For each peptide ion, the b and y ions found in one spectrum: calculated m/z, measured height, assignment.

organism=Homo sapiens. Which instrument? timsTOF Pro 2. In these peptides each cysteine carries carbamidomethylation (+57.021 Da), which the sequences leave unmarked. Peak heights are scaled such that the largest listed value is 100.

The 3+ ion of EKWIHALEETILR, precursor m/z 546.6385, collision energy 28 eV
288.2030 100 y2
401.2871 10 y3
502.3347 10 y4
631.3774 46 y5
690.8853 37 y11^2
760.4199 49 y6
873.5040 19 y7
944.5411 19 y8
1081.6000 26 y9

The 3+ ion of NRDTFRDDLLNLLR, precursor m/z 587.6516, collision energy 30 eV
386.1783 16 b3
395.7014 57 b6^2
401.2871 61 y3
453.2148 50 b7^2
487.2259 32 b4
510.7283 59 b8^2
515.3300 75 y4
564.3302 44 y9^2
623.8124 50 b10^2
628.4141 100 y5
634.2944 12 b5
680.8339 78 b11^2
688.3882 61 y11^2
737.3759 48 b12^2
741.4981 72 y6
745.9017 27 y12^2
793.9179 74 b13^2
971.5520 32 y8
1020.4493 26 b8

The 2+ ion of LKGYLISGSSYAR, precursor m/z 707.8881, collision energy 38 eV
242.1863 19 b2
246.1561 11 y2
299.2078 9 b3
409.2194 21 y3
462.2711 45 b4
575.3552 19 b5
583.2834 32 y5
640.3049 75 y6
688.4392 21 b6
727.3369 75 y7
775.4713 15 b7
840.4210 61 y8
919.5247 18 b9
953.5051 44 y9
1116.5684 23 y10
1173.5898 100 y11
1301.6848 13 y12

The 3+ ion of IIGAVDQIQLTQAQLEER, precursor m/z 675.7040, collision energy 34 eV
227.1754 15 b2
284.1969 36 b3
304.1616 12 y2
355.2340 16 b4
433.2041 22 y3
437.2249 13 y7^2
454.3024 12 b5
487.7487 28 y8^2
546.2882 55 y4
569.3293 22 b6
674.3468 33 y5
697.3879 60 b7
745.3839 100 y6
810.4720 24 b8
873.4424 41 y7
938.5306 10 b9
974.4902 42 y8
1051.6146 3 b10
1087.5742 40 y9
1215.6328 25 y10
1328.7168 7 y11
1571.8024 3 y13

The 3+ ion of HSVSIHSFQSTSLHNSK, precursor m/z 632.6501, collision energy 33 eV
331.1745 100 b6^2
348.1877 49 y3
374.6905 26 b7^2
411.1987 31 b4
448.2247 61 b8^2
485.2467 9 y4
512.2540 69 b9^2
524.2827 48 b5
555.7700 48 b10^2
598.3307 51 y5
618.3044 50 y11^2
649.8098 38 b12^2
661.3416 39 b6
685.3628 41 y6
686.8339 9 y12^2
706.3519 28 b13^2
786.4105 22 y7
873.4424 40 y8
875.4188 23 b16^2
895.4421 9 b8
1001.5010 42 y9
1023.5007 23 b9
1148.5695 40 y10
1211.5803 9 b11
1235.6014 53 y11

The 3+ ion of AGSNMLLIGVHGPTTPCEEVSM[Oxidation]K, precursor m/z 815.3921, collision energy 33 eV
330.1408 45 b4
381.1802 31 y3
461.1813 52 b5
480.2487 35 y4
498.2122 42 y8^2
574.2654 52 b6
687.3494 100 b7
725.3796 8 b15^2
738.3339 44 y6
744.8265 40 y13^2
800.4335 24 b8
822.8715 89 y15^2
879.4135 55 y16^2
935.9555 56 y17^2
992.4976 31 y18^2
995.4172 21 y8
1032.4980 20 b20^2
1058.0178 36 y19^2
1115.0393 22 y20^2
1158.5553 10 y21^2
1197.5126 10 y10
1351.5868 24 y12
1449.7518 22 b15
1488.6458 8 y13